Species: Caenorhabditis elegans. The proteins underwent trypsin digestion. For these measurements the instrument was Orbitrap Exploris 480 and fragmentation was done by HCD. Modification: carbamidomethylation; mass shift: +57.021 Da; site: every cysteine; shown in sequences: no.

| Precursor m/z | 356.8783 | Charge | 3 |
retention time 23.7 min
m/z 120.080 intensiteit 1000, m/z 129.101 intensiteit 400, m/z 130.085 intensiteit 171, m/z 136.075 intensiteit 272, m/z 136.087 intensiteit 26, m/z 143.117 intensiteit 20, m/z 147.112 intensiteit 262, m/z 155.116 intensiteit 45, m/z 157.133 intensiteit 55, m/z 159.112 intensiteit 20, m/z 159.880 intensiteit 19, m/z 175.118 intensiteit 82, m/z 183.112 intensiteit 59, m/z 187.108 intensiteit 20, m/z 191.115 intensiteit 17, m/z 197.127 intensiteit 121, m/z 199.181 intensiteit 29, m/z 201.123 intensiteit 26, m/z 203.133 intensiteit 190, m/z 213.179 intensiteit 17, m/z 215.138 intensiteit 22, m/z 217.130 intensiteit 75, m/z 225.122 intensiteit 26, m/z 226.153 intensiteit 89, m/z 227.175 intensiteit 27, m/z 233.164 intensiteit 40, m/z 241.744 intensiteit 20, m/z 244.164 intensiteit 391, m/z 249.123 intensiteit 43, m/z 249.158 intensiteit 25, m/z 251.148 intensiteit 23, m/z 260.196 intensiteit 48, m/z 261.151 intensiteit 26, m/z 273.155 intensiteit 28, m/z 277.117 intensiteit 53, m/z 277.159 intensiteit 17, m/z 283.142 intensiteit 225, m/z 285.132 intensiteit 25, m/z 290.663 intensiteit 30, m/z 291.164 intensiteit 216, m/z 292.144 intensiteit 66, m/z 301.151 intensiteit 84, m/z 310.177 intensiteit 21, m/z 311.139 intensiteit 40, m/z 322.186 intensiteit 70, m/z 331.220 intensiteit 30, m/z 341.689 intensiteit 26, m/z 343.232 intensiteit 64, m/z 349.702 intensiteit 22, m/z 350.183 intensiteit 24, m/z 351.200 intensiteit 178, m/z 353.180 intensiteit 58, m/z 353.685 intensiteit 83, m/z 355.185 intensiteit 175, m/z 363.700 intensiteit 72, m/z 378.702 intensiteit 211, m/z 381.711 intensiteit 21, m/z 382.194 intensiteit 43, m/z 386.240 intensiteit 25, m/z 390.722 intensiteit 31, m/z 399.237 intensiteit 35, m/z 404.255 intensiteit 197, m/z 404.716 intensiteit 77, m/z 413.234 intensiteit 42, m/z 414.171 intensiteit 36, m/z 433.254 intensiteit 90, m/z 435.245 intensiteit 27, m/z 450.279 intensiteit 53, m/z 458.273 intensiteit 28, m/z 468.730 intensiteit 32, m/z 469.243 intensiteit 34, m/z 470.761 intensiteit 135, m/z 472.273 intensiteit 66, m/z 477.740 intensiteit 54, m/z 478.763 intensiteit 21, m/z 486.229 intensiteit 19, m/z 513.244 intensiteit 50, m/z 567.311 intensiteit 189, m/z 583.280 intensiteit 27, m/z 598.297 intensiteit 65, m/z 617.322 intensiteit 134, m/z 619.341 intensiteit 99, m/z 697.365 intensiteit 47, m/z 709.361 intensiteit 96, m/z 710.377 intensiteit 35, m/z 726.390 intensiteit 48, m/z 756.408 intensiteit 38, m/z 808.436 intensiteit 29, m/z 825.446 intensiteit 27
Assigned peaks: 120.08 [immonium F]; 129.10 [y1-H2O]; 130.09 [y1-NH3]; 147.11 [y1]; 183.11 [b2-NH3]; 197.13 [int VP]; 217.13 [b4-NH3++]; 226.15 [y2-H2O]; 244.16 [y2]; 249.12 [int FE-CO]; 251.15 [int LH]; 277.12 [int FE]; 285.13 [int HF]; 290.66 [b5-NH3++]; 310.18 [y5++]; 322.19 [int ALH]; 343.23 [y3]; 351.20 [prec-NH3+++]; 355.19 [b6-NH3++]; 363.70 [b6++]; 378.70 [y6++]; 404.72 [b7-NH3++]; 413.23 [b7++]; 433.25 [b4-NH3]; 435.25 [y7++]; 450.28 [b4]; 470.76 [y8++]; 472.27 [y4]; 513.24 [int HFEV]; 619.34 [y5]; 709.36 [b6-NH3]; 726.39 [b6]; 756.41 [y6]; 808.44 [b7-NH3]; 825.45 [b7]
Best match: KALHFEVPK, very high, 99%
Modifications: none
Molecular formula: C51H81N13O12
Calculated monoisotopic mass: 1067.6128 Da
Mass error: +0.3 ppm
Bond coverage: 8 of 8
Protein match: Nuclear pore complex protein 5 (npp-5, Q19131)
Organism: Caenorhabditis elegans